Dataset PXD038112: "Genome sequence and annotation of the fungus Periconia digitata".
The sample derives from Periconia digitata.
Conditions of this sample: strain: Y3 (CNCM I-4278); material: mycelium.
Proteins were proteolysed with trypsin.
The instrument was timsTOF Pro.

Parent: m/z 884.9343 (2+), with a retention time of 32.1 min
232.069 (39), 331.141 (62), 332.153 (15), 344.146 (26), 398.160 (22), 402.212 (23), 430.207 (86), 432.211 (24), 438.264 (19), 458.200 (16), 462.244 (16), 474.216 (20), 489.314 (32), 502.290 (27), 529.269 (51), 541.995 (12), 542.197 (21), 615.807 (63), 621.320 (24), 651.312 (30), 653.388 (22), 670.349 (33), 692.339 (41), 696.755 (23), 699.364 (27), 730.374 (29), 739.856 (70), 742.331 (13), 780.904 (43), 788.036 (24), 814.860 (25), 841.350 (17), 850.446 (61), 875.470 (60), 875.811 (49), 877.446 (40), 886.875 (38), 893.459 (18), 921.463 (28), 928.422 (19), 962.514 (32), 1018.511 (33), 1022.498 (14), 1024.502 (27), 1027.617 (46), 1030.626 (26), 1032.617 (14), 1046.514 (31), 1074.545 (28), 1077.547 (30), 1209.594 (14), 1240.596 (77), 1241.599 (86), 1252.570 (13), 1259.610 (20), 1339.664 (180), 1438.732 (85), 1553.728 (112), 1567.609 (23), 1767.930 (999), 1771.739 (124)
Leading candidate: C[+57.0215]AVVVYDITQASSLDK
Estimated probability: 0.90
Lower-ranked matches: -
Formula: C76H125N19O27S
Calculated monoisotopic mass: 1767.8713 Da
Precursor mass error: -9.7 ppm
Share of listed intensity explained: 21%
Protein's organism: Periconia digitata
Measured neutral mass: 1767.854 Da
Cleavage: one end was not made by the enzyme
Order not shown by the fragments: C1-V3, I8-K16
Interpreted peaks: 1339.664 y12; 430.207 b4; 1241.599 y11 isotope; 1438.732 y13; 1240.596 y11; 331.141 b3; 692.339 b6; 962.514 y9; 730.374 y7-H2O; 402.212 a4